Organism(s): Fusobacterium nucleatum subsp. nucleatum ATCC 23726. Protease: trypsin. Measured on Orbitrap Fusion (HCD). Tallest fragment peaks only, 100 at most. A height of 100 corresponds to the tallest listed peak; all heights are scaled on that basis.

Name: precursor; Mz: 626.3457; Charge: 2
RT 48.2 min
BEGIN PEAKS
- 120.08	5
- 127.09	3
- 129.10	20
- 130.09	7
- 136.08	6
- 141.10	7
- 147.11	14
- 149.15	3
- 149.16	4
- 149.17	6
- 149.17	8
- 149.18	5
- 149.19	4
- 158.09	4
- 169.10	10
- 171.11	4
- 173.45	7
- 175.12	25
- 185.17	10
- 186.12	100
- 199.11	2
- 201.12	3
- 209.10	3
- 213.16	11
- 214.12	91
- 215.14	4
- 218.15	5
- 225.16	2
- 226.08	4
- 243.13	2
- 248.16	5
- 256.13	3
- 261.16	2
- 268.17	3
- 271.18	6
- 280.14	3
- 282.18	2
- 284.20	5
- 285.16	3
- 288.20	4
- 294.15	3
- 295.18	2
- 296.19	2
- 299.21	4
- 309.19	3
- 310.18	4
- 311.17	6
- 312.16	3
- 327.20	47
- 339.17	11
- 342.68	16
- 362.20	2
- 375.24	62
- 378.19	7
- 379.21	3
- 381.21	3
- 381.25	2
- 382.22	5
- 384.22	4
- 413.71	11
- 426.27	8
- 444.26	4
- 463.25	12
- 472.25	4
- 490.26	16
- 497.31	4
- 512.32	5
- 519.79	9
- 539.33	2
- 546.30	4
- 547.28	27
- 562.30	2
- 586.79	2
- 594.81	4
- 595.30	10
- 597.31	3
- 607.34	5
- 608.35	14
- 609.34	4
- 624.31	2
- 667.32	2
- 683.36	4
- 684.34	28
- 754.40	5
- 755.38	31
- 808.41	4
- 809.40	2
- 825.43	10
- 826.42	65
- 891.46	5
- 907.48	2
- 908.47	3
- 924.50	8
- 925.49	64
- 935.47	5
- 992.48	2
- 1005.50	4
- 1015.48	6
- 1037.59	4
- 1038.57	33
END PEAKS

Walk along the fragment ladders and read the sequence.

Precursor: m/z 626.3457; charge: 2+; neutral mass: 1250.677 Da.

y series | from C-terminus | start H2O + H+ (19.018):
y1 175.12: +156.10 = R
y2 288.20: +113.08 = L/I
y3 375.24: +87.04 = S
y4 490.26: +115.02 = maybe D
y5 547.28: +57.02 = G
y6 684.34: +137.06 = H
y7 755.38: +71.04 = A
y8 826.42: +71.04 = A
y9 925.49: +99.07 = V
y10 1038.57: +113.08 = L/I
MH+ - last y ion: 213.11 = perhaps G + R, or N + V (order unknown)

b ladder (N-terminus first), start = proton (1.007):
b2 214.12: +213.11 = perhaps G + R, or N + V (order unknown)
b3 327.20: +113.08 = L/I
b4 426.27: +99.07 = V
b5 497.31: +71.04 = A

Result: [213.11 Da]LVAAHG[115.02 Da]SLR, incomplete where a mass is shown. Mass does not tell L from I, so L stands for either.

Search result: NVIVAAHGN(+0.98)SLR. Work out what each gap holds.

213.11 Da is NV, whose residues add up to 213.111.
115.02 Da is N(+0.98), whose residues add up to 115.027.
Its calculated mass is 1250.673 Da, and the precursor gives 1250.677.

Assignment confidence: 99%
Peak assignments: 158.09 [y1-17], 171.11 [internal VA], 175.12 [y1], 185.17 [internal VI-28], 186.12 [a2], 201.12 [internal SL], 209.10 [internal AH], 213.16 [internal VI], 214.12 [b2], 271.18 [y2-17], 280.14 [internal AAH], 284.20 [internal IVA], 288.20 [y2], 299.21 [a3], 309.19 [b3-18], 310.18 [b3-17], 327.20 [b3], 342.68 [y6^2], 375.24 [y3], 378.19 [y7^2], 379.21 [internal VAAH], 413.71 [y8^2], 426.27 [b4], 463.25 [y9^2], 472.25 [y4-18], 490.26 [y4], 497.31 [b5], 519.79 [y10^2], 547.28 [y5], 667.32 [y6-17], 684.34 [y6], 755.38 [y7], 808.41 [y8-18], 809.40 [y8-17], 826.42 [y8], 907.48 [y9-18], 925.49 [y9], 1038.57 [y10]